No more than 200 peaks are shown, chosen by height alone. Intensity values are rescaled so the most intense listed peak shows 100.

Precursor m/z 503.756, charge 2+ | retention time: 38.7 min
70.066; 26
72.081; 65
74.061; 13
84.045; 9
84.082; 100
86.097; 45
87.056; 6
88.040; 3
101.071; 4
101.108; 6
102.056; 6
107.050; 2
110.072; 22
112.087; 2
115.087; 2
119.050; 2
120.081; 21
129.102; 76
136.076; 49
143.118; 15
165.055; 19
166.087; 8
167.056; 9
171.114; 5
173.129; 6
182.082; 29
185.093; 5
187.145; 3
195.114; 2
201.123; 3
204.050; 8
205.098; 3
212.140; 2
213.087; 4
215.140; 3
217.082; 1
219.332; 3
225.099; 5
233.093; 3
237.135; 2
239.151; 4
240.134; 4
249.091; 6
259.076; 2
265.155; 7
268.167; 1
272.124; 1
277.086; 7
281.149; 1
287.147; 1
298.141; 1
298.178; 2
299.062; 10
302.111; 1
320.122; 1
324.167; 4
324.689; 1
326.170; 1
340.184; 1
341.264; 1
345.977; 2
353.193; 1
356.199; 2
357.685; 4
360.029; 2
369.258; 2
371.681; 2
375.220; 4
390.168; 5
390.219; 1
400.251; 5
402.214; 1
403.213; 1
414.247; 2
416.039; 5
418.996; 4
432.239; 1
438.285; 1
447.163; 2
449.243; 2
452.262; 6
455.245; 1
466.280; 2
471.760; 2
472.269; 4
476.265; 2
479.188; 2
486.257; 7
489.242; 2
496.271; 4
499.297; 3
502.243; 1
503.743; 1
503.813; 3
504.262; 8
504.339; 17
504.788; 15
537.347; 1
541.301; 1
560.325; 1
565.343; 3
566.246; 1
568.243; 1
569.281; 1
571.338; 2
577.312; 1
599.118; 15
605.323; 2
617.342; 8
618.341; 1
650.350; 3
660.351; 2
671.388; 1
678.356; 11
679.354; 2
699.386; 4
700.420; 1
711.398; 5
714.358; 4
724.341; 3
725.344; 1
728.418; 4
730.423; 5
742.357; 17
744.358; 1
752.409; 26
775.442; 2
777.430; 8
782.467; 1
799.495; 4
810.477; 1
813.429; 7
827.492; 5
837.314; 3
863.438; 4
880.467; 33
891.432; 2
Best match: M[+15.9949]EIKSHVF
Match confidence: confident
Also possible: nothing close
PTMs: oxidation on M1; Molecular formula: C45H71N11O13S; Matched intensity: 40%; Bonds covered: 6 of 7; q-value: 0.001; Protein match: Serine/threonine-protein kinase Sgk1 (SGK1, O00141); Species: Homo sapiens; Residues whose order the peaks leave open: M1-E2
Interpreted peaks: 72.081: immonium V; 84.045: immonium E-H2O; 84.082: immonium K-NH3; 86.097: immonium L/I; 101.108: immonium K; 102.056: immonium E; 110.072: immonium H; 120.081: immonium F; 166.087: y1; 213.087: b2-CH4SO; 249.091: a2; 259.076: b2-H2O; 265.155: y2; 277.086: b2; 324.167: SHV internal; 326.170: b3-CH4SO; 353.193: KSH internal; 371.681: b6 2+; 390.168: b3; 402.214: y3; 452.262: KSHV internal; 466.280: IKSH internal; 489.242: y4; 541.301: b5-CH4SO; 617.342: y5; 618.341: y5 iso1; 678.356: b6-CH4SO; 679.354: b6-CH4SO iso1; 714.358: a6; 724.341: b6-H2O; 725.344: b6-H2O iso1; 730.423: y6; 742.357: b6; 777.430: b7-CH4SO

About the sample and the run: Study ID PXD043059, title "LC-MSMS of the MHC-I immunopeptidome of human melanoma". The sample was prepared from Homo sapiens. The sample: extract: MHC class I immunoprecipitated peptides. Note that the peptides were measured with no protease digestion. Source instrument: orbitrap.